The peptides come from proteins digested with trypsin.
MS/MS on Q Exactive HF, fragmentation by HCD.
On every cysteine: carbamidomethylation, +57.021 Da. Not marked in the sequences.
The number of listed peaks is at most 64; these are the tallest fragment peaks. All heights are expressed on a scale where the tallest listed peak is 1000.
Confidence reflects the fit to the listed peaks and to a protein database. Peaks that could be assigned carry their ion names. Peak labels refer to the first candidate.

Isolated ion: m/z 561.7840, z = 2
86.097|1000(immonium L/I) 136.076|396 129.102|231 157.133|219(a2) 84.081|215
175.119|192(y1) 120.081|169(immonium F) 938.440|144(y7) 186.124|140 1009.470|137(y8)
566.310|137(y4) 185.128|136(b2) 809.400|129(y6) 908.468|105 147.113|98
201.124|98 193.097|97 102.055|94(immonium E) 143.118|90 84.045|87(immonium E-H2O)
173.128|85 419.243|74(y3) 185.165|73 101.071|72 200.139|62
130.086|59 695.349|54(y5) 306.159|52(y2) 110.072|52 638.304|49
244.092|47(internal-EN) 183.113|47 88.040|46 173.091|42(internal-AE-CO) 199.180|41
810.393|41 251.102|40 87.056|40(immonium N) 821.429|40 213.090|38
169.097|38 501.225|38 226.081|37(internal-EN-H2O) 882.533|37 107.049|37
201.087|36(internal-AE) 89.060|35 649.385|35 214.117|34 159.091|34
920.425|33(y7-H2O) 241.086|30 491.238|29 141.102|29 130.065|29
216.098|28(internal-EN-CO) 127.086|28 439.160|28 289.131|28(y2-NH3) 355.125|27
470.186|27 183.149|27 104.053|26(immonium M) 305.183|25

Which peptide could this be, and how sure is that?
{"LAENEFLMR": "secure, 99%"}

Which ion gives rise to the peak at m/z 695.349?
m/z: 695.349 | Ion: y5 | Description: the last 5 residues (EFLMR), charge 1+

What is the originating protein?
Importin alpha re-exporter (CSE1, P33307), residues 567 to 575.

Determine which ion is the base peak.
Assignment for m/z 86.097: immonium L/I, i.e. the immonium ion of leucine or isoleucine.

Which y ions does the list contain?
y1, y2, y3, y4, y5, y6, y7 and y8.